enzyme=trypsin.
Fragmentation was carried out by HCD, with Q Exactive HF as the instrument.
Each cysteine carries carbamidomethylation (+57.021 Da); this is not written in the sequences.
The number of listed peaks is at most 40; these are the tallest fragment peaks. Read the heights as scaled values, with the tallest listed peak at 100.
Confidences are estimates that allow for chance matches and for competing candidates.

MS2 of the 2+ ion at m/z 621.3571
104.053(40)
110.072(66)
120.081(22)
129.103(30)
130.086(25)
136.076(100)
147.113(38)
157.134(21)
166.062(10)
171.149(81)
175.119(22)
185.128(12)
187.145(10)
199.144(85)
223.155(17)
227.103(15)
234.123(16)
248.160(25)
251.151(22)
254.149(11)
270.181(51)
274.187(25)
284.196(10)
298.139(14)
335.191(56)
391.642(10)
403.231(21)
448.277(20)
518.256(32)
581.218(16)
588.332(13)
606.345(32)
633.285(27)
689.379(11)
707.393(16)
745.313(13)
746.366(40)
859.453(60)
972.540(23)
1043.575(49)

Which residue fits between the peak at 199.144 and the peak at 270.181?
The peaks are 71.037 apart, matching alanine (A) with residue mass 71.037.

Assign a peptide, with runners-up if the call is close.
VVAILLN[Deamidated]DEVR
Conf.: 0.99

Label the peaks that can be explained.
199.144 = b2, 171.149 = a2, 859.453 = y7, 270.181 = b3, 1043.575 = y9, 746.366 = y6, 518.256 = y4, 633.285 = y5, 274.187 = y2, 972.540 = y8, 175.119 = y1, 157.134 = int(AI-CO), 403.231 = y3, 185.128 = int(AI), 284.196 = int(VAI)